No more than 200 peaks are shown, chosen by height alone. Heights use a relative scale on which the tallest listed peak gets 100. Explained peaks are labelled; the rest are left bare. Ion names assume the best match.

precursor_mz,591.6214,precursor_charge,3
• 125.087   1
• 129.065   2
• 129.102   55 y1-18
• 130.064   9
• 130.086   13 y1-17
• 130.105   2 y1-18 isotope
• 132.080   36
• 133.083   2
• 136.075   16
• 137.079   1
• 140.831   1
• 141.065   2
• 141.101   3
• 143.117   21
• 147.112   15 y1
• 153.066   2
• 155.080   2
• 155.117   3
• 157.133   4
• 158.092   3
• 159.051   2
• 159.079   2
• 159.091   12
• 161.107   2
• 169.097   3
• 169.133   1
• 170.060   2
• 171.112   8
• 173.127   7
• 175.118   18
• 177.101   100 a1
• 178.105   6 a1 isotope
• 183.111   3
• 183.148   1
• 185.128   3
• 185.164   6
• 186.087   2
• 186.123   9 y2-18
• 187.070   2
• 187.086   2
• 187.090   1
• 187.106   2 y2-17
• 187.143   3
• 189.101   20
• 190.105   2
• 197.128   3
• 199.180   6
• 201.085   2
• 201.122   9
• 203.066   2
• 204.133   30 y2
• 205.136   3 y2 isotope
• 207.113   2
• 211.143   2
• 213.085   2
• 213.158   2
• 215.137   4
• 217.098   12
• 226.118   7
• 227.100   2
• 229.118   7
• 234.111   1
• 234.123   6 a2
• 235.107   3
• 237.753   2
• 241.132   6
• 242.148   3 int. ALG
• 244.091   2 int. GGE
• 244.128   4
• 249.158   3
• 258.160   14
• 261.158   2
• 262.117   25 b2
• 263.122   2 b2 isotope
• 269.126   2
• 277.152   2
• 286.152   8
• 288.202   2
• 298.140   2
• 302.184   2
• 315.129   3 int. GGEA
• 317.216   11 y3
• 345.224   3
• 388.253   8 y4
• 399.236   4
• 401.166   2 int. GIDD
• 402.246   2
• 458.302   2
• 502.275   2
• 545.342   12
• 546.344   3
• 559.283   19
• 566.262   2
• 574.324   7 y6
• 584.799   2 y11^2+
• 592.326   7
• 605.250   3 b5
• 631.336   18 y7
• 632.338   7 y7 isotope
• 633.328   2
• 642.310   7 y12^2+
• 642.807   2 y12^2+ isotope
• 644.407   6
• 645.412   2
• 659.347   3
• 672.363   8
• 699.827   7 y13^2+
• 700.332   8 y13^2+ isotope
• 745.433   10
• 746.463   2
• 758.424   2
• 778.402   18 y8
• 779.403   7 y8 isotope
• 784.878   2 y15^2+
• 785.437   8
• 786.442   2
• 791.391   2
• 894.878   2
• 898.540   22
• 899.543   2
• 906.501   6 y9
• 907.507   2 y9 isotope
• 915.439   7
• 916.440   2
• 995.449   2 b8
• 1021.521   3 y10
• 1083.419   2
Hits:
1. [Carbamidomethyl]-FGIDDFDKFGGEALGK (prob. 85%)
2. something unlisted (prob. 15%)
Modified residues: carbamidomethylation on the N-terminus
Molecular formula: C81H117N19O26
Theoretical neutral mass: 1771.8417 Da
Precursor mass error: +0.4 ppm
Bond coverage: 14 of 15
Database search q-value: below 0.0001
Organism: Phaeodactylum tricornutum
Residues the ladder does not order: G11-E12

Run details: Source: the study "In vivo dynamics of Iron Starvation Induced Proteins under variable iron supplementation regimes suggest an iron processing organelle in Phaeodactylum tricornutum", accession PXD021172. Origin (species): Phaeodactylum tricornutum. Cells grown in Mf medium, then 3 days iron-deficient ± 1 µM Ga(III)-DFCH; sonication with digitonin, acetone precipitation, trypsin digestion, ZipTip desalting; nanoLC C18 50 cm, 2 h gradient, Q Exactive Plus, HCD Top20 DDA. Experimental condition: material: cells. Protease used: trypsin. Tandem mass spectra were obtained on Q Exactive Plus.